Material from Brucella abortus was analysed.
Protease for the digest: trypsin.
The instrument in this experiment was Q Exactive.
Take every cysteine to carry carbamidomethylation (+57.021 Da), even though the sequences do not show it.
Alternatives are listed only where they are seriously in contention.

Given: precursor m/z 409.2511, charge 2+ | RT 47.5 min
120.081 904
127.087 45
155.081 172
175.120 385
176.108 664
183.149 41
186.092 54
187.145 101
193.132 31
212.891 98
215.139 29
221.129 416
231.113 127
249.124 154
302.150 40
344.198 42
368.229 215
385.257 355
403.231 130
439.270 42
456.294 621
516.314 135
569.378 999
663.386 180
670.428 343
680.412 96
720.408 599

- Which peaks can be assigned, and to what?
  y5 569.38; imm(F) 120.08; y4 456.29; a2 221.13; y1 175.12; y3 385.26; y6 670.43; y3-NH3 368.23; b2 249.12; b2-H2O 231.11; internal-TI-CO 187.15; b3-H2O 344.20; y4-NH3 439.27; internal-TI 215.14

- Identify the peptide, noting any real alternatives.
  FTIAPLR, probability 99%

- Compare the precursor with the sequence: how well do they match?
  We calculate m/z 409.2502, so the error is +2.3 ppm.

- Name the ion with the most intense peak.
  m/z: 569.378 | Ion: y5 | Description: the last 5 residues (IAPLR), charge 1+

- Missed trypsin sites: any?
  The peptide contains none.